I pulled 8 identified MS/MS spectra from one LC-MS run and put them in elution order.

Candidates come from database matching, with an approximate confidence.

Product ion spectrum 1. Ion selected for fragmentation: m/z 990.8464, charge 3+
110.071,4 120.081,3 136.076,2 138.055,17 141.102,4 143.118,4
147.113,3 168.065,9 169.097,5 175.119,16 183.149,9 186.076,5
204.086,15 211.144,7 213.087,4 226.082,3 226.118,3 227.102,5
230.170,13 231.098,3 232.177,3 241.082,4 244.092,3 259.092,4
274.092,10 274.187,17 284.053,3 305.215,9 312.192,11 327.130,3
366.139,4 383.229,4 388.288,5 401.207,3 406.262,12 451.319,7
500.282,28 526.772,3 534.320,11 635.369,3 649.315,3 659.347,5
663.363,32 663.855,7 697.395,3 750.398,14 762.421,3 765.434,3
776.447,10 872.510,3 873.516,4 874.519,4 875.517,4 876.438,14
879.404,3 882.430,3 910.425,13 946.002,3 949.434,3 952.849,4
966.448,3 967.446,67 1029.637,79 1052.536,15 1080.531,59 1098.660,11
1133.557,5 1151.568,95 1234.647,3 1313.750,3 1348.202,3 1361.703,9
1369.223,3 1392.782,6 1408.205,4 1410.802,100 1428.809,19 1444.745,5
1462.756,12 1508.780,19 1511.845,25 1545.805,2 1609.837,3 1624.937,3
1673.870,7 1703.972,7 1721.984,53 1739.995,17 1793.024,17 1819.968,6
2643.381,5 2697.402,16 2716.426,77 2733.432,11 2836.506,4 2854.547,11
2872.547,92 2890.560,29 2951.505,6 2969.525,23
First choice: [TMTpro]-TQESC[Carbamidomethyl]GIAPLTPSQS[Phospho]PK[TMTpro]PEVR
Chance of being right: 0.98
Precursor neutral mass: 2969.517 Da
What each peak is:
141.102 → int. AP-CO
169.097 → int. AP
175.119 → y1
183.149 → int. PL-CO
211.144 → int. PL
227.102 → int. PE
274.187 → y2
305.215 → intact tag
312.192 → int. PLT
383.229 → int. APLT
406.262 → b1
500.282 → y4
534.320 → b2
635.369 → a3
663.363 → b3
750.398 → b4
882.430 → a5
910.425 → b5
946.002 → y14^2
949.434 → b6-H2O
967.446 → b6
1029.637 → y6
1052.536 → a7
1080.531 → b7
1098.660 → y7-H3PO4
1133.557 → b8-H2O
1151.568 → b8
1313.750 → y9-H3PO4
1361.703 → b10
1410.802 → y10-H3PO4
1444.745 → b11-H2O
1462.756 → b11
1508.780 → y10
1511.845 → y11-H3PO4
1609.837 → y11
1624.937 → y12-H3PO4
1721.984 → y13-H3PO4
1793.024 → y14-H3PO4
1819.968 → y13

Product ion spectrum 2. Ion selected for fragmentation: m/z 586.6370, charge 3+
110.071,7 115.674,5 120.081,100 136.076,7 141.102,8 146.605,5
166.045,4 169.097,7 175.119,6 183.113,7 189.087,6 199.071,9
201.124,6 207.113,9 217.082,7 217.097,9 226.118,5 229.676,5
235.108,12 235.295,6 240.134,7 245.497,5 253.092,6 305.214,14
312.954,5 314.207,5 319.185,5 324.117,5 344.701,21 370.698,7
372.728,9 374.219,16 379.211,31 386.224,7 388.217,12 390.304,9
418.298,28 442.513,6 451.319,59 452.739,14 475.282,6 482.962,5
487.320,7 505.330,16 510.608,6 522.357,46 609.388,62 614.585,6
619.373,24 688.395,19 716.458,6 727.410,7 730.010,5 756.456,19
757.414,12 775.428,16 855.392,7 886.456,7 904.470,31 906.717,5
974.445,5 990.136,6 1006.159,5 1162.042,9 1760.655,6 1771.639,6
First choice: [TMTpro]-ISNS[Phospho]SEFSAK[TMTpro]
Chance of being right: 0.95
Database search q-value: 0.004; Precursor neutral mass: 1756.889 Da
What each peak is:
120.081 → imm(F)
189.087 → int. SE-CO
199.071 → int. SE-H2O
207.113 → int. FS-CO
217.082 → int. SE
217.097 → int. FS-H2O
235.108 → int. FS
305.214 → intact tag
390.304 → a1
418.298 → b1
451.319 → y1
487.320 → b2-H2O
505.330 → b2
522.357 → y2
609.388 → y3
619.373 → b3
688.395 → b4-H3PO4
756.456 → y4
775.428 → b5-H3PO4
855.392 → b5-H2O
904.470 → b6-H3PO4

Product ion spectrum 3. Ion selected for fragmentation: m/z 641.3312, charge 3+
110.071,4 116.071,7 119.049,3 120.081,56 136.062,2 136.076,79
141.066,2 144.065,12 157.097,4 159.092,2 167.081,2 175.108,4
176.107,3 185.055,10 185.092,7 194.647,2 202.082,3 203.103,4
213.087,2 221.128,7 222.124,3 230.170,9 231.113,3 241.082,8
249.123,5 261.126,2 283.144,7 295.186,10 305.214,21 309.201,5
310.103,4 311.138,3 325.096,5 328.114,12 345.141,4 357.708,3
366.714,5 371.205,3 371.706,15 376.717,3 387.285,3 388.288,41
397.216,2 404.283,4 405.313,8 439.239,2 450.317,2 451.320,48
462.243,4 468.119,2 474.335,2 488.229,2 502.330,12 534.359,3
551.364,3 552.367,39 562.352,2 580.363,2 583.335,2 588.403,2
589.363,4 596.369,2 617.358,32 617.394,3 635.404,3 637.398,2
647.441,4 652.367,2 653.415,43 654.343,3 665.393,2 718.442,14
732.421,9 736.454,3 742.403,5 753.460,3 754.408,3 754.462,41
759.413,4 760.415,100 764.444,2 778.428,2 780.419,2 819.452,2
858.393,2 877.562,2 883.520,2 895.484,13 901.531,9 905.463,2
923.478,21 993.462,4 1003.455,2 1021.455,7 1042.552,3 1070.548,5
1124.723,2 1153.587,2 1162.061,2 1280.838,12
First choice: [Acetyl]-TDS[Phospho]K[TMTpro]YFTTTK[TMTpro]
Chance of being right: 0.95
Alternatives: [Acetyl]-T[Phospho]DSK[TMTpro]YFTTTK[TMTpro] (0.05)
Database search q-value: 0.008; Precursor neutral mass: 1920.972 Da
What each peak is under the best match:
116.071 → a1
120.081 → imm(F)
136.076 → imm(Y)
144.065 → b1
175.108 → int. TT-CO
185.092 → int. TT-H2O
203.103 → int. TT
221.128 → int. FT-CO
231.113 → int. FT-H2O
241.082 → b2-H2O
249.123 → int. FT
283.144 → int. YF-CO
305.214 → intact tag
311.138 → int. YF
328.114 → b3-H3PO4
451.320 → y1
462.243 → b5-H3PO4^2
534.359 → y2-H2O
552.367 → y2
596.369 → int. K[TMTpro]Y
635.404 → y3-H2O
653.415 → y3
736.454 → y4-H2O
754.462 → y4
760.415 → b4-H3PO4
858.393 → b4
883.520 → y5-H2O
901.531 → y5
923.478 → b5-H3PO4
993.462 → a5
1021.455 → b5
1070.548 → b6-H3PO4

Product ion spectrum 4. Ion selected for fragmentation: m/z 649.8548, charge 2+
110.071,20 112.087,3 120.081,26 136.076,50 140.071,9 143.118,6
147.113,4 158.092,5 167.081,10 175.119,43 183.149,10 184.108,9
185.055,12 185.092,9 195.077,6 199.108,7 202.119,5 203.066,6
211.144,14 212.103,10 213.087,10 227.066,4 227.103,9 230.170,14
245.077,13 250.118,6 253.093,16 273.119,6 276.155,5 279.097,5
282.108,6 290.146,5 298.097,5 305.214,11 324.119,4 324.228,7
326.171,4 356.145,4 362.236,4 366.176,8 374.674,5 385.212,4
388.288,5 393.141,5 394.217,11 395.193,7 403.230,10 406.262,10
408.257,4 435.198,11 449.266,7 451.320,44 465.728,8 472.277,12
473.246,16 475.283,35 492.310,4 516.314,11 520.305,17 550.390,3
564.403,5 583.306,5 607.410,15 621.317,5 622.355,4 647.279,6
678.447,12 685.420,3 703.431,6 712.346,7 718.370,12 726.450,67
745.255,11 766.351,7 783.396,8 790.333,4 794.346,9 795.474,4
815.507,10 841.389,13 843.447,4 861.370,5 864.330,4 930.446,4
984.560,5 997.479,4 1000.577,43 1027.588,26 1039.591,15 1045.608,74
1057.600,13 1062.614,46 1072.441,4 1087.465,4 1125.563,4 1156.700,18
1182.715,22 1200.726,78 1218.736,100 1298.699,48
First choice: [TMTpro]-TS[Phospho]PLLLDR
Chance of being right: 0.99
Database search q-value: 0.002; Precursor neutral mass: 1297.695 Da
What each peak is:
112.087 → imm(R-NH3)
158.092 → y1-NH3
175.119 → y1
273.119 → y2-NH3
290.146 → y2
305.214 → intact tag
403.230 → y3
406.262 → b1
475.283 → b2-H3PO4
516.314 → y4
685.420 → b4-H3PO4
726.450 → y6
783.396 → b4
795.474 → y7-H3PO4
1298.699 → parent

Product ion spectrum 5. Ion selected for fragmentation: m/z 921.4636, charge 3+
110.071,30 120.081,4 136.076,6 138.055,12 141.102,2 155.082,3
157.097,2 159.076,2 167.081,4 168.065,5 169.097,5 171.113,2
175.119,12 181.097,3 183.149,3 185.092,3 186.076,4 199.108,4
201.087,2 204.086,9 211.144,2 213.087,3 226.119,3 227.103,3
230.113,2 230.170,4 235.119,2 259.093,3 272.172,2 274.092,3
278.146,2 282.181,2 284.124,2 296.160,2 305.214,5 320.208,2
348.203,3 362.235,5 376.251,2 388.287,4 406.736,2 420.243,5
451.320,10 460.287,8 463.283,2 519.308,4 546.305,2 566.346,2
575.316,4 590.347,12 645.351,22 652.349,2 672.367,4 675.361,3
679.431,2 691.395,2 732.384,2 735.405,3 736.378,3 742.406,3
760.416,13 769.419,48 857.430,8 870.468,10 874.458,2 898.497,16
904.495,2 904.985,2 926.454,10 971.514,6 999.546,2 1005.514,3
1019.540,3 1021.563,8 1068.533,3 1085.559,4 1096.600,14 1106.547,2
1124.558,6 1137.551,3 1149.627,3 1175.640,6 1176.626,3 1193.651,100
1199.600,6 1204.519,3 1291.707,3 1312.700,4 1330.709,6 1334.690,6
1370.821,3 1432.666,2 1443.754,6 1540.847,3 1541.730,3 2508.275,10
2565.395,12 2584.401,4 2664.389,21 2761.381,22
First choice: [TMTpro]-GPGEPDS[Phospho]PTPLHPPTPPILSTDR
Chance of being right: 0.90
Alternatives: [TMTpro]-GPGEPDSPT[Phospho]PLHPPTPPILSTDR (0.05)
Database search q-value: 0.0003; Precursor neutral mass: 2761.369 Da
What each peak is under the best match:
110.071 → imm(H)
155.082 → int. PG
171.113 → int. PT-CO
175.119 → y1
181.097 → int. PT-H2O
183.149 → int. PL-CO
185.092 → int. PD-CO
199.108 → int. PT
211.144 → int. PL
213.087 → int. PD
227.103 → int. EP
235.119 → int. HP
284.124 → int. PGE
296.160 → y5^2
305.214 → intact tag
348.203 → int. PLH
362.235 → b1
546.305 → int. PTPLH
645.351 → b4
736.378 → b12-H3PO4^2
742.406 → b5
857.430 → b6
898.497 → y8
904.495 → y17-H3PO4^2
926.454 → b7-H3PO4
999.546 → y9
1096.600 → y10
1124.558 → b9-H3PO4
1175.640 → y11-H2O
1176.626 → y11-NH3
1193.651 → y11
1204.519 → b9-H2O
1312.700 → y12-H2O
1330.709 → y12
1334.690 → b11-H3PO4
1432.666 → b11
1540.847 → y14

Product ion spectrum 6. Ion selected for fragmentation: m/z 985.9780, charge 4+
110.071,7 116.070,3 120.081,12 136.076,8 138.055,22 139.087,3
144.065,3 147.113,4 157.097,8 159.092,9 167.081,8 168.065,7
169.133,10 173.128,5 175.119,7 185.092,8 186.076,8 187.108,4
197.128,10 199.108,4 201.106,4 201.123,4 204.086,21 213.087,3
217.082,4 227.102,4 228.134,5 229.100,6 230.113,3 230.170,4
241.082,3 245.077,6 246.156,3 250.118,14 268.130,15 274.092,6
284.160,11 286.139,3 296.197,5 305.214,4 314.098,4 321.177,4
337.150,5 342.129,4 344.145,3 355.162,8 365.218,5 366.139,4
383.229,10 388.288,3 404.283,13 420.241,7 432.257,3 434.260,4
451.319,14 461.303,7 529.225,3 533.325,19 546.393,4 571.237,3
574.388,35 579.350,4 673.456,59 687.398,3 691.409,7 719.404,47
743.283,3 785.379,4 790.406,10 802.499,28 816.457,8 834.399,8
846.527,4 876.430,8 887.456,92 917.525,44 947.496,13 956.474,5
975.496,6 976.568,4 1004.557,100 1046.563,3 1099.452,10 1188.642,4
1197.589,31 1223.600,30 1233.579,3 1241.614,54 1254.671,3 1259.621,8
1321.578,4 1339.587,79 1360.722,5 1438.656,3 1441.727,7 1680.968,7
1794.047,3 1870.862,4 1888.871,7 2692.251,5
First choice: [TMTpro]-VGLVEDSPSTAGDGDDSPVVSLTVPSTS[Phospho]PPSSSGLSR
Chance of being right: 0.85
Alternatives: none of these (0.15)
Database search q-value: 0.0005; Precursor neutral mass: 3939.883 Da
What each peak is:
157.097 → int. SP-CO
167.081 → int. SP-H2O
169.133 → int. PV-CO
173.128 → int. SL-CO
175.119 → y1
185.092 → int. SP
187.108 → int. VS
197.128 → int. PV
201.123 → int. SL
217.082 → int. ED-CO
230.113 → int. TAG
245.077 → int. ED
268.130 → int. PST-H2O
284.160 → int. SPV
286.139 → int. PST
296.197 → int. PVV
305.214 → intact tag
344.145 → int. VED
383.229 → int. SPVV
404.283 → b1
432.257 → y4
461.303 → b2
529.225 → int. PSTAGD
546.393 → a3
574.388 → b3
673.456 → b4
790.406 → y8
802.499 → b5
887.456 → y9
917.525 → b6
956.474 → y10-H3PO4
976.568 → a7
1004.557 → b7
1188.642 → b9
1241.614 → y13-H3PO4
1321.578 → y13-H2O
1339.587 → y13
1360.722 → b11
1438.656 → y14
1441.727 → y15-H3PO4
1888.871 → b17-H2O

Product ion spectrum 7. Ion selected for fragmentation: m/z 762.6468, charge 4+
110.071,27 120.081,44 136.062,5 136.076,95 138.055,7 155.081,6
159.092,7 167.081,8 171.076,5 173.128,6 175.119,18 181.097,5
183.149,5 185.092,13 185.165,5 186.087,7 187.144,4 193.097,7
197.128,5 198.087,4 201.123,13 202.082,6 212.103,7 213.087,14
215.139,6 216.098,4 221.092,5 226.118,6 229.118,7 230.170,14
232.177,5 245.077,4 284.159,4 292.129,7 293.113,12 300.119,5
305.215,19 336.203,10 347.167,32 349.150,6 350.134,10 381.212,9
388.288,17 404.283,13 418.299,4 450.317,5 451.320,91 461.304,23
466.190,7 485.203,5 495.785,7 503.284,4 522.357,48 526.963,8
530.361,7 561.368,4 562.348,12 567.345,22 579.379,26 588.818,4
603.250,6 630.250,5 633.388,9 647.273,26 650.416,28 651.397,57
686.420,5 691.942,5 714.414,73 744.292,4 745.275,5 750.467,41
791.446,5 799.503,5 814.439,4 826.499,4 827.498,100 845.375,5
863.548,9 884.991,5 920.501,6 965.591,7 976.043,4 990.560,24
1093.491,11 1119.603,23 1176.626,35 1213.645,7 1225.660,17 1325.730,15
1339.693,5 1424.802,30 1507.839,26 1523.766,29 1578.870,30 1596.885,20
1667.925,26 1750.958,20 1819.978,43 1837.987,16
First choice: [TMTpro]-VYFIYEGYQGMVDGGSNIVEAK[TMTpro]
Chance of being right: 0.99
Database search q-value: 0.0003; Precursor neutral mass: 3046.558 Da
What each peak is:
120.081 → imm(F)
136.076 → imm(Y)
186.087 → int. QG
193.097 → int. GY-CO
201.123 → int. VE-CO
202.082 → int. SN
221.092 → int. GY
229.118 → int. VE
292.129 → int. YQ
293.113 → int. YE
305.215 → intact tag
349.150 → int. GYQ
350.134 → int. YEG
404.283 → b1
451.320 → y1
522.357 → y2
567.345 → b2
633.388 → y3-H2O
651.397 → y3
686.420 → a3
714.414 → b3
750.467 → y4
799.503 → a4
827.498 → b4
863.548 → y5
990.560 → b5
1119.603 → b6
1176.626 → b7
1339.693 → b8

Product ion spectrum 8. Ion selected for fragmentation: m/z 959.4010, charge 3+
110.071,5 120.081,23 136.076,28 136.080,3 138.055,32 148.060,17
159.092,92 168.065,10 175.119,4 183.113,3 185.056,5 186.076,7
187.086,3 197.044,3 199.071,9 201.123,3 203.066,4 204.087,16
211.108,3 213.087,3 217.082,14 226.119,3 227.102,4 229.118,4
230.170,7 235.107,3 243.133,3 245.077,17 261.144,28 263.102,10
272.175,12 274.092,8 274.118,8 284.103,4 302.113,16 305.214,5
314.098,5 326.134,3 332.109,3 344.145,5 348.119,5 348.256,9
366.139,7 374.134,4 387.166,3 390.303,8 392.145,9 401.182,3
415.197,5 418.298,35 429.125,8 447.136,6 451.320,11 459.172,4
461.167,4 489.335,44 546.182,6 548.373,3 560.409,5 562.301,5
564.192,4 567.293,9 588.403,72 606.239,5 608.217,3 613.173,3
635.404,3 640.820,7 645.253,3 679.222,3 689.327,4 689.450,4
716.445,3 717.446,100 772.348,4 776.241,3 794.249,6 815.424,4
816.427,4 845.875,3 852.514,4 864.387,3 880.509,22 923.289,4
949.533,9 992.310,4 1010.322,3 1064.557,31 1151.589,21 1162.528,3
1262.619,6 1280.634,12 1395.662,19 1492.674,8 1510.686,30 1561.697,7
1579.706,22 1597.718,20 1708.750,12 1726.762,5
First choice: [TMTpro]-IAVEYS[Phospho]DSEDDSEFDEVDWLE
Chance of being right: 0.95
Alternatives: [TMTpro]-IAVEYSDS[Phospho]EDDSEFDEVDWLE (0.05)
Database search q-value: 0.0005; Precursor neutral mass: 2875.181 Da
What each peak is under the best match:
120.081 → imm(F)
136.076 → imm(Y)
148.060 → y1
159.092 → imm(W)
185.056 → int. DS-H2O
199.071 → int. SE-H2O
201.123 → int. VE-CO
203.066 → int. DS
211.108 → int. VE-H2O
217.082 → int. SE
229.118 → int. VE
235.107 → int. FD-CO
243.133 → y2-H2O
245.077 → int. ED
261.144 → y2
263.102 → int. FD
274.118 → int. DW-CO
302.113 → int. DW
305.214 → intact tag
314.098 → int. DSE-H2O
326.134 → int. DEV-H2O
332.109 → int. DSE
344.145 → int. DEV
374.134 → int. EFD-H2O
390.303 → a1
392.145 → int. EFD
401.182 → int. VDW
415.197 → int. DWL
418.298 → b1
447.136 → int. DSED
459.172 → int. DEVD
489.335 → b2
560.409 → a3
588.403 → b3
689.450 → a4
717.446 → b4
772.348 → y6-H2O
852.514 → a5
880.509 → b5
949.533 → b6-H3PO4
1064.557 → b7-H3PO4
1151.589 → b8-H3PO4
1162.528 → b7
1280.634 → b9-H3PO4
1395.662 → b10-H3PO4
1510.686 → b11-H3PO4
1597.718 → b12-H3PO4
1726.762 → b13-H3PO4

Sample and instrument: organism=Rattus norvegicus. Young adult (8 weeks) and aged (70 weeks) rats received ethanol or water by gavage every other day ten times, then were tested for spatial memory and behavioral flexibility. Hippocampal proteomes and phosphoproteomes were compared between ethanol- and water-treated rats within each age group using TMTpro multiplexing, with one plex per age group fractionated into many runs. Sample conditions: material: hippocampus; time: young adult (8 weeks old at start); extract: phosphopeptide enrichment; tmt mix: ethanol gavage and water gavage rats; fraction: 3. Protease: trypsin. Run on Q Exactive HF.